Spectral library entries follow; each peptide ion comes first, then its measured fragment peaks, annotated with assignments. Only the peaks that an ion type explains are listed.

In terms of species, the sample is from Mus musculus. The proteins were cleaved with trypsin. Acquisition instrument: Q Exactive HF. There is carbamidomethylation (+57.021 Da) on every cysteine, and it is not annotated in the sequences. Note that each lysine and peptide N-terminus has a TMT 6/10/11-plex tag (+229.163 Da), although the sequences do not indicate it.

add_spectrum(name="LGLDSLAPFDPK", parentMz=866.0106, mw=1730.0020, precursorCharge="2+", msms=[
    (120.081, 6, "immonium F"),
    (141.102, 2, "int(AP-CO)"),
    (169.097, 2, "int(AP)"),
    (173.129, 1, "int(SL-CO)"),
    (201.124, 1, "int(SL)"),
    (213.087, 1, "int(DP)"),
    (230.170, 72, "tag ion"),
    (315.259, 8, "a1"),
    (343.254, 14, "b1"),
    (360.156, 2, "int(PFD)"),
    (372.281, 2, "a2"),
    (376.276, 20, "y1"),
    (400.276, 10, "b2"),
    (473.329, 100, "y2"),
    (485.365, 2, "a3"),
    (513.360, 5, "b3"),
    (628.387, 29, "b4"),
    (687.424, 4, "a5"),
    (697.408, 4, "b5-H2O"),
    (715.418, 19, "b5"),
    (800.509, 14, "a6"),
    (810.494, 3, "b6-H2O"),
    (828.504, 11, "b6"),
    (832.479, 2, "y5"),
    (871.545, 2, "a7"),
    (899.540, 12, "b7"),
    (903.511, 1, "y6"),
    (1258.691, 4, "b10")
])
Confidence in the match: high, 99%

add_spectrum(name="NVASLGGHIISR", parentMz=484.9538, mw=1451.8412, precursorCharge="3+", msms=[
    (158.092, 18, "y1-NH3"),
    (167.093, 17, "int(GH-CO)"),
    (173.128, 11, "int(SL-CO)"),
    (175.119, 58, "y1"),
    (195.088, 25, "int(GH)"),
    (199.180, 12, "int(II-CO)"),
    (201.123, 6, "int(SL)"),
    (223.155, 26, "int(HI-CO)"),
    (227.175, 5, "int(II)"),
    (230.170, 86, "tag ion"),
    (245.124, 28, "y2-NH3"),
    (251.150, 14, "int(HI)"),
    (252.109, 53, "int(GGH)"),
    (262.151, 21, "y2"),
    (308.171, 11, "int(GHI)"),
    (313.192, 15, "y5^2"),
    (316.218, 11, "a1"),
    (344.213, 94, "b1"),
    (357.224, 9, "y3-H2O"),
    (358.208, 9, "y3-NH3"),
    (365.193, 33, "int(LGGH)"),
    (375.235, 71, "y3"),
    (415.286, 40, "a2"),
    (443.281, 100, "b2"),
    (470.307, 4, "y4-H2O"),
    (471.291, 4, "y4-NH3"),
    (488.319, 79, "y4"),
    (514.318, 93, "b3"),
    (573.355, 24, "a4"),
    (583.340, 36, "b4-H2O"),
    (601.350, 85, "b4"),
    (625.377, 10, "y5"),
    (682.399, 10, "y6"),
    (686.439, 6, "a5"),
    (696.424, 6, "b5-H2O"),
    (714.434, 13, "b5"),
    (739.420, 45, "y7"),
    (771.455, 29, "b6"),
    (828.477, 34, "b7"),
    (852.504, 7, "y8"),
    (939.537, 8, "y9"),
    (1010.573, 4, "y10")
])
Confidence in the match: high, 99%

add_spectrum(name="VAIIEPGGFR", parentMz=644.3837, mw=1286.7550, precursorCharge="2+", msms=[
    (120.081, 16, "immonium F"),
    (155.082, 4, "int(PG)"),
    (157.134, 1, "int(AI-CO)"),
    (158.093, 10, "y1-NH3"),
    (175.119, 28, "y1"),
    (177.102, 3, "int(GF-CO)"),
    (185.129, 3, "int(AI)"),
    (199.108, 1, "int(EP-CO)"),
    (205.097, 1, "int(GF)"),
    (209.092, 1, "int(EP-H2O)"),
    (212.103, 9, "int(PGG)"),
    (227.102, 1, "int(EP)"),
    (230.170, 100, "tag ion"),
    (298.212, 2, "int(AII)"),
    (301.244, 17, "a1"),
    (305.161, 4, "y2-NH3"),
    (329.239, 21, "b1"),
    (359.171, 5, "int(PGGF)"),
    (362.182, 3, "y3-NH3"),
    (372.281, 3, "a2"),
    (400.276, 29, "b2"),
    (419.203, 3, "y4-NH3"),
    (485.365, 5, "a3"),
    (513.360, 32, "b3"),
    (516.257, 18, "y5-NH3"),
    (533.284, 47, "y5"),
    (598.450, 1, "a4"),
    (626.445, 13, "b4"),
    (662.325, 3, "y6"),
    (755.487, 9, "b5"),
    (775.411, 5, "y7"),
    (888.493, 5, "y8"),
    (959.531, 13, "y9")
])
Confidence in the match: high, 99%